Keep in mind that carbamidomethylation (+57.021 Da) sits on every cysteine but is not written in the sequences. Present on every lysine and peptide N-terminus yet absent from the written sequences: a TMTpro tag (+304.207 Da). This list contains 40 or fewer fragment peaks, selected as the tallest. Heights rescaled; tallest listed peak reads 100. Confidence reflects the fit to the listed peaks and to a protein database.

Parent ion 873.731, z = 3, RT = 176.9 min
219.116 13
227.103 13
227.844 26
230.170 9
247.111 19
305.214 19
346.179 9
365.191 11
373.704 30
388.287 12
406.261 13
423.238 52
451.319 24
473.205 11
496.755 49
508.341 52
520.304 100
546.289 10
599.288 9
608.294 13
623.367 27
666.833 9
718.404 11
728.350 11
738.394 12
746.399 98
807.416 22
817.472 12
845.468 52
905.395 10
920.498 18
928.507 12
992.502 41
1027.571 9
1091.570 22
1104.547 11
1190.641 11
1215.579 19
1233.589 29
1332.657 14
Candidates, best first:
- TNPEVM[Oxidation]VVES[Phospho]DLS[Phospho]DDGK - 99%
Modified residues: oxidation on M6, phosphorylation on S10 and phosphorylation on S13
Chemical formula: C91[13C]14H175N21[15N]4O45P2S
Calculated monoisotopic mass: 2618.1721 Da
Cleavages seen: 12 of 16
Protein match: Cell division cycle-associated 7-like protein (CDCA7L, Q96GN5)
Position in protein: 96-112
Taxon: Homo sapiens
Order not shown by the fragments: P3-E4, E9-L12
Ions assigned: internal-VM[Oxidation]-CO at 219.116 | internal-PE at 227.103 | internal-VM[Oxidation] at 247.111 | cleaved tag at 305.214 | internal-VM[Oxidation]V at 346.179 | b1+ at 406.261 | y1+ at 451.319 | internal-PEVM[Oxidation] at 473.205 | y2+ at 508.341 | b2+ at 520.304 | y3+ at 623.367 | a4+ at 718.404 | y4+ at 738.394 | b4+ at 746.399 | y5-H3PO4+ at 807.416 | a5+ at 817.472 | b5+ at 845.468 | y5+ at 905.395 | y6-H3PO4+ at 920.498 | b6-CH4SO+ at 928.507 | b6+ at 992.502 | b7-CH4SO+ at 1027.571 | b7+ at 1091.570 | b8+ at 1190.641

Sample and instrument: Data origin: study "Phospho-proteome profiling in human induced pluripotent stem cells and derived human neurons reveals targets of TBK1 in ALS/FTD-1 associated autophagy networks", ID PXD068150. The sample was prepared from Homo sapiens. Sample conditions: method: TMTpro 18-plex, Orbitrap HCD MS2. Cleavage enzyme: trypsin. Fragmentation used: HCD.